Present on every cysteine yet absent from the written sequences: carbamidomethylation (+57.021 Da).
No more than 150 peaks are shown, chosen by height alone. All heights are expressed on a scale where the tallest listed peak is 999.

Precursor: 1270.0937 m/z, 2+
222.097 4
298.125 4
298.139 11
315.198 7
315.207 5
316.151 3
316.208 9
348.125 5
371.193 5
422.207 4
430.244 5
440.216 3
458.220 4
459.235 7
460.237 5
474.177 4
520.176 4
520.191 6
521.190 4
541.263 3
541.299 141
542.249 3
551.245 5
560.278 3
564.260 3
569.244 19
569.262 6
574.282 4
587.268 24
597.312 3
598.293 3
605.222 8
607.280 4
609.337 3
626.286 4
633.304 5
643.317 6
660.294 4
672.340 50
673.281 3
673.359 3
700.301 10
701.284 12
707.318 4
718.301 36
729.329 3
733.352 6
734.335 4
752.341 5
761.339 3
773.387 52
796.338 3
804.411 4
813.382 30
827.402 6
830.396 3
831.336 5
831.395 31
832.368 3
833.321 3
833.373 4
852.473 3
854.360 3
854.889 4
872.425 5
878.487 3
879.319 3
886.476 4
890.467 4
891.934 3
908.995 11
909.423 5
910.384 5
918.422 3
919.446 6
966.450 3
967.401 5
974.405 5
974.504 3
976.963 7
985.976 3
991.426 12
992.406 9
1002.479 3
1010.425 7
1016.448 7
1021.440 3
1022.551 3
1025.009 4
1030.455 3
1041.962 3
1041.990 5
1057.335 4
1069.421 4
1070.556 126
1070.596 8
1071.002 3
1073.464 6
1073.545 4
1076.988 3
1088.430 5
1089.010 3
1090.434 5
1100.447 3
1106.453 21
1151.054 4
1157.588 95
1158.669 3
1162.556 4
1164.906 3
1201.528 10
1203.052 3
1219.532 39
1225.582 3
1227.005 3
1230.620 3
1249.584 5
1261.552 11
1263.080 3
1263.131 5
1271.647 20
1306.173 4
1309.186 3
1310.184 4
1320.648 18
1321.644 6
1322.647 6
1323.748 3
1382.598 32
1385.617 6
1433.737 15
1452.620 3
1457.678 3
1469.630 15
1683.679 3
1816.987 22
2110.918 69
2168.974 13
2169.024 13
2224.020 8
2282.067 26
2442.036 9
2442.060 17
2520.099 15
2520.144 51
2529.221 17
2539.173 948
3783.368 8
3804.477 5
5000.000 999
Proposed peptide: EQISEMLCELYSPSIAM[Oxidation]PEAPK
Certainty: 85%
Close rivals: EQISEMLCELYSP[Oxidation]SIAMPEAPK 5%
Elemental formula: C109H175N25O38S3 | Precursor mass error: +1.4 ppm | Matched intensity: 37%
Identified fragments, assuming the first: y3 +APK (315.207), y5 +PE (541.299), y15^2+ (854.889), y17^2+ +ML (976.963), y19 +SE (2168.974), y20 +I (2282.067), b3 +EQI (371.193), b4 +S (458.220), b5 +E (587.268), b6 +M (718.301), b7 +L (831.395), b8 +C (991.426), b4-18 (440.216), b5-18 (569.262), b6-18 (700.301), b6-17 (701.284), b7-18 (813.382), b8-17 (974.405), parent (2539.173)

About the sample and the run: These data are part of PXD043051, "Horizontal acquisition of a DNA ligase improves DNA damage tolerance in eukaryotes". Sample origin: Adineta vaga. Sample conditions: material: whole animal soluble protein extract. Proteolysis: trypsin. MS used: timsTOF Pro.